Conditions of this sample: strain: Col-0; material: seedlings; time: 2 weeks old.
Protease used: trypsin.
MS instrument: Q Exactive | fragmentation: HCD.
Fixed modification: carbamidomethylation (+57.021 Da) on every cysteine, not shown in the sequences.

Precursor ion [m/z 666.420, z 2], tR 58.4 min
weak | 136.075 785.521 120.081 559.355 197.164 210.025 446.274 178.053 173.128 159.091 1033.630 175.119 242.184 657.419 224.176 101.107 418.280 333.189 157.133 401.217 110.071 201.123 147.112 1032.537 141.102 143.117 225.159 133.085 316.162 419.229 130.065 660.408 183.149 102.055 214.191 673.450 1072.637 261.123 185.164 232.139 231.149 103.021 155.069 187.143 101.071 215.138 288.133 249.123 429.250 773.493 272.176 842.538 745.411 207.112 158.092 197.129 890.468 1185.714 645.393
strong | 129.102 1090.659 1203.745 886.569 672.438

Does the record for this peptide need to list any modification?
Modifications to report: none.

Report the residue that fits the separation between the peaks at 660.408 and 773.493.
A residue mass of 113.084, that of leucine or isoleucine (L/I), matches the observed gap of 113.085.

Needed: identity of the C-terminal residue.
Arginine (R).

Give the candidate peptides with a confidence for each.
KLGFTIILLTGR, fairly high, 90%

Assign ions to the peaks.
a1 = 101.107, immonium F = 120.081, y1-NH3 = 158.092, y1 = 175.119, internal TI-CO = 187.143, internal TI-H2O = 197.129, a2 = 214.191, internal TI = 215.138, b2-H2O = 224.176, b2-NH3 = 225.159, y2 = 232.139, b2 = 242.184, internal FT = 249.123, y3-NH3 = 316.162, y3 = 333.189, a4 = 418.280, internal LGFT = 419.229, b4-NH3 = 429.250, b4 = 446.274, y5 = 559.355, precursor-H2O++ = 657.419, b6 = 660.408, y6 = 672.438, b7 = 773.493, y7 = 785.521, b8 = 886.569, y9 = 1033.630, y10-H2O = 1072.637, y10 = 1090.659, y11-H2O = 1185.714, y11 = 1203.745

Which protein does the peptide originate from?
(thale cress) hypothetical protein (AT9943_LOCUS17021, A0A7G2F1H0), residues 161 to 172; number of other genes with the same peptide: 6.

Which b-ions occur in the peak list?
b2, b4, b6, b7 and b8.

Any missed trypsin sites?
The peptide has 1, after K1.